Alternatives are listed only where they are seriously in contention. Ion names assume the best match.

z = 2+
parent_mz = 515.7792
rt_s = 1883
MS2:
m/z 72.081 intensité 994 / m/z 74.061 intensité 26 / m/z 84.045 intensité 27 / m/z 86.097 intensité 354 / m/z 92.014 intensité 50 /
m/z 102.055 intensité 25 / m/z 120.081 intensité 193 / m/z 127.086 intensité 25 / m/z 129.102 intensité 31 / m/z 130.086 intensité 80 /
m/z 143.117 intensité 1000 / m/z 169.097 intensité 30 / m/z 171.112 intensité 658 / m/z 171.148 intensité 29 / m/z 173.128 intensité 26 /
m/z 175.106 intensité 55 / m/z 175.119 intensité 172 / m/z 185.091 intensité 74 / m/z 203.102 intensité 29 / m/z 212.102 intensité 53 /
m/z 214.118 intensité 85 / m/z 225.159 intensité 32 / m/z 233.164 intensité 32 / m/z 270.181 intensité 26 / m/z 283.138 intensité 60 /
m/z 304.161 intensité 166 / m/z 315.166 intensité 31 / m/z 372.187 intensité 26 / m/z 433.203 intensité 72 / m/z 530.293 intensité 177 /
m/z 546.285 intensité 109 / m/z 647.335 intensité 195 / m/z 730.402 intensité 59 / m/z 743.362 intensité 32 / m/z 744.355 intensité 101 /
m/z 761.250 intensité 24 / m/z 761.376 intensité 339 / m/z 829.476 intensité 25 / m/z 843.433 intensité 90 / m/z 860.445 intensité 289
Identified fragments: {"y1+": 175.119, "y2+": 304.161, "y3+": 433.203, "y4+": 546.285, "y5+": 647.335, "y6+": 761.376, "y7+": 860.445, "b2+": 171.112, "b3+": 270.181, "y5-H2O++": 315.166, "y6-H2O+": 743.362, "y6-NH3+": 744.355, "y6-H2O++": 372.187, "a2+": 143.117, "int VN": 214.118, "Imm-V": 72.081, "Imm-T": 74.061, "Imm-E-H2O": 84.045, "Imm-L/I": 86.097, "Imm-E": 102.055}
Sequence: AVVNTLEER - 99%
Chemical formula: C43H75N13O16; Monoisotopic mass: 1029.5455 Da; Share of listed intensity explained: 80%; Cleavages seen: 7 of 8; Observed mass: 1029.544 Da; Cleavage: one end was not made by the enzyme; Order not fixed by the main ion series: A1-V2

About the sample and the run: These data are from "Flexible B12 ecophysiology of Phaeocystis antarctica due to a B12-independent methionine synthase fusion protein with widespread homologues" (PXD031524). Source organism: Phaeocystis antarctica. Digestion of the proteins employed trypsin. MS instrument: Q Exactive.